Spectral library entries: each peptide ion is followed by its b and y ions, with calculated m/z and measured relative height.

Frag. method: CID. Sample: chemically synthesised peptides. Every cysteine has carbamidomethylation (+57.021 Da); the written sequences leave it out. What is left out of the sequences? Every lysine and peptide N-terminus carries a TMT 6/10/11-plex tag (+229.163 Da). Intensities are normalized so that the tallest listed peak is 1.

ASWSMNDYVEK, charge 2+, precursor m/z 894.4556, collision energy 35
(301.207 0.11) (b1), (376.276 0.28) (y1), (388.239 0.14) (b2)
(505.318 0.24) (y2), (574.319 0.15) (b3), (604.387 0.14) (y3)
(661.351 0.18) (b4), (767.450 1.00) (y4), (792.391 0.11) (b5)
(882.477 0.08) (y5), (906.434 0.08) (b6), (996.520 0.18) (y6)
(1021.461 0.96) (b7), (1127.560 0.16) (y7), (1184.524 0.16) (b8)
(1214.592 0.31) (y8), (1283.593 0.17) (b9), (1400.672 0.12) (y9)
(1412.635 0.21) (b10), (1487.704 0.17) (y10)

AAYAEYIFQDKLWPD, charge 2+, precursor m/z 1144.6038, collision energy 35
(372.244 0.02) (b2), (530.261 0.01) (y4), (535.308 0.03) (b3)
(606.345 0.03) (b4), (695.882 0.04) (y9^2+), (735.387 0.04) (b5)
(841.935 0.03) (y11^2+), (877.454 0.02) (y12^2+), (879.977 0.13) (b11^2+)
(887.519 0.08) (y5), (898.451 0.36) (b6), (936.519 0.58) (b12^2+)
(994.504 0.03) (y14^2+), (1002.546 0.06) (y6), (1011.535 0.72) (b7)
(1029.559 1.00) (b13^2+), (1078.085 0.09) (b14^2+), (1130.604 0.01) (y7)
(1158.603 0.01) (b8), (1277.673 0.06) (y8), (1286.662 0.02) (b9)
(1390.757 0.05) (y9), (1401.689 0.11) (b10), (1553.820 0.02) (y10)
(1682.863 0.01) (y11), (1758.947 0.01) (b11)

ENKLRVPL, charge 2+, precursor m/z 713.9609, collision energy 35
(229.155 0.04) (y2), (359.213 0.06) (b1), (472.302 0.06) (b4^2+)
(473.256 0.03) (b2), (477.837 0.02) (y6^2+), (484.324 0.05) (y4)
(534.858 0.35) (y7^2+), (550.353 1.00) (b5^2+), (597.408 0.05) (y5)
(599.887 0.43) (b6^2+), (648.414 0.21) (b7^2+), (830.514 0.06) (b3)
(943.598 0.05) (b4), (954.666 0.04) (y6), (1068.709 0.10) (y7)
(1099.699 0.02) (b5), (1198.767 0.07) (b6)

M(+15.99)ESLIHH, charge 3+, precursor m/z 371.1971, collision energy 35
(147.071 0.01) (y2^2+), (156.077 0.26) (y1), (203.614 0.14) (y3^2+)
(260.156 0.14) (y4^2+), (293.136 0.36) (y2), (303.672 0.20) (y5^2+)
(377.206 0.20) (b1), (406.220 1.00) (y3), (478.757 0.20) (b6^2+)
(506.248 0.29) (b2), (519.304 0.52) (y4), (593.280 0.33) (b3)
(606.336 0.06) (y5), (706.364 0.13) (b4), (819.448 0.03) (b5)

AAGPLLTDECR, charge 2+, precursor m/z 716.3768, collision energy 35
(301.207 0.19) (b1), (335.150 0.38) (y2), (372.244 0.20) (b2)
(429.266 0.18) (b3), (464.192 0.77) (y3), (526.319 0.02) (b4)
(579.219 0.06) (y4), (639.403 0.28) (b5), (680.267 0.11) (y5)
(752.487 0.25) (b6), (793.351 0.07) (y6), (853.534 0.13) (b7)
(906.435 0.02) (y7), (968.561 1.00) (b8), (1003.488 0.18) (y8)
(1060.509 0.29) (y9), (1097.604 0.31) (b9), (1131.546 0.28) (y10)
(1257.635 0.07) (b10)

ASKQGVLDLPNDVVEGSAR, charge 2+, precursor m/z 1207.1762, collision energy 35
(390.210 0.06) (y4), (519.252 0.02) (y5), (618.321 0.02) (y6)
(685.924 0.01) (b9^2+), (717.389 0.28) (y7), (745.497 0.04) (b3)
(832.416 0.02) (y8), (848.985 0.04) (b12^2+), (873.556 0.07) (b4)
(898.520 0.02) (b13^2+), (930.577 0.05) (b5), (946.459 0.01) (y9)
(948.054 0.01) (b14^2+), (1012.575 0.01) (b15^2+), (1013.560 0.02) (y17^2+)
(1029.646 0.10) (b6), (1043.512 0.19) (y10), (1057.076 0.06) (y18^2+)
(1084.602 0.01) (b17^2+), (1120.120 0.03) (b18^2+), (1142.730 0.09) (b7)
(1156.596 0.85) (y11), (1257.757 1.00) (b8), (1271.623 0.07) (y12)
(1370.841 0.16) (b9), (1384.707 0.07) (y13), (1483.775 0.02) (y14)
(1540.797 0.07) (y15), (1581.937 0.02) (b11), (1668.855 0.01) (y16)
(1696.963 0.21) (b12), (1796.032 0.02) (b13), (1895.100 0.02) (b14)

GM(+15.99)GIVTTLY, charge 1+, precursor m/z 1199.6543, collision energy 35
(434.227 0.02) (b2), (491.249 0.03) (b3), (604.333 0.12) (b4)
(703.401 0.23) (b5), (804.449 0.17) (b6), (905.496 0.34) (b7)
(1018.580 1.00) (b8)

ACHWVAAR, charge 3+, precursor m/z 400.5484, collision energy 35
(159.100 0.37) (y3^2+), (175.119 0.11) (y1), (246.156 0.12) (y2)
(299.652 0.39) (b3^2+), (301.207 0.12) (b1), (317.193 0.49) (y3)
(370.204 0.18) (y6^2+), (392.692 0.58) (b4^2+), (416.262 1.00) (y4)
(442.226 0.25) (b5^2+), (450.219 0.02) (y7^2+), (461.238 0.20) (b2)
(477.745 0.12) (b6^2+), (513.263 0.05) (b7^2+), (598.297 0.72) (b3)
(602.341 0.46) (y5)

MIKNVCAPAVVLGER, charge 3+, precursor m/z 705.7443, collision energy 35
(287.171 0.01) (y5^2+), (361.211 0.19) (b1), (372.224 0.01) (y7^2+)
(416.280 0.17) (b3^2+), (420.751 0.04) (y8^2+), (473.301 0.68) (b4^2+)
(474.295 0.26) (b2), (522.836 0.55) (b5^2+), (536.284 0.01) (y10^2+)
(573.336 0.13) (y5), (585.819 0.01) (y11^2+), (602.851 0.80) (b6^2+)
(638.370 0.88) (b7^2+), (642.840 0.02) (y12^2+), (672.404 0.12) (y6)
(686.896 0.10) (b8^2+), (722.414 0.30) (b9^2+), (743.441 0.09) (y7)
(771.949 0.45) (b10^2+), (821.469 0.58) (y13^2+), (831.553 0.03) (b3)
(840.494 1.00) (y8), (878.025 0.32) (b12^2+), (906.536 0.12) (b13^2+)
(911.531 0.32) (y9), (945.596 0.04) (b4), (971.057 0.25) (b14^2+)
(1044.664 0.05) (b5), (1071.562 0.56) (y10), (1170.630 0.08) (y11)
(1204.695 0.02) (b6), (1275.732 0.07) (b7), (1284.673 0.08) (y12)

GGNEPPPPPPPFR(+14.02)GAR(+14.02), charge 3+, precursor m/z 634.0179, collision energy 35
(189.135 0.02) (y1), (287.192 0.02) (b1), (344.213 0.03) (b2)
(414.746 0.02) (y7^2+), (458.256 0.10) (b3), (463.272 0.11) (y8^2+)
(511.798 0.19) (y9^2+), (560.325 0.32) (y10^2+), (587.299 1.00) (b4)
(608.851 0.26) (y11^2+), (657.378 0.74) (y12^2+), (684.351 0.16) (b5)
(721.899 0.03) (y13^2+), (731.431 0.02) (y6), (778.920 0.02) (y14^2+)
(781.404 0.05) (b6), (792.430 0.03) (b13^2+), (807.431 0.02) (y15^2+)
(820.941 0.02) (b14^2+), (828.484 0.11) (y7), (856.460 0.12) (b15^2+)
(878.457 0.02) (b7), (925.537 0.13) (y8), (975.510 0.01) (b8)
(1022.589 0.14) (y9), (1119.642 0.07) (y10)

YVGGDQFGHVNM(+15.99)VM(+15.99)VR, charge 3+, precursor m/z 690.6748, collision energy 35
(274.187 0.02) (y2), (393.234 0.06) (b1), (421.223 0.04) (y3)
(440.723 0.01) (y7^2+), (492.302 0.08) (b2), (509.252 0.12) (y8^2+)
(520.291 0.07) (y4), (537.763 0.10) (y9^2+), (549.323 0.04) (b3)
(595.793 1.00) (b9^2+), (606.345 0.04) (b4), (611.297 0.06) (y10^2+)
(645.327 0.52) (b10^2+), (667.327 0.27) (y5), (675.326 0.17) (y11^2+)
(702.349 0.12) (b11^2+), (721.372 0.53) (b5), (761.350 0.01) (y13^2+)
(775.867 0.06) (b12^2+), (781.370 0.41) (y6), (789.861 0.02) (y14^2+)
(825.401 0.10) (b13^2+), (839.395 0.06) (y15^2+), (849.430 0.20) (b6)
(880.438 0.25) (y7), (898.919 0.12) (b14^2+), (948.453 0.09) (b15^2+)
(996.499 0.14) (b7), (1017.497 0.05) (y8), (1053.520 0.30) (b8)
(1074.518 0.05) (y9)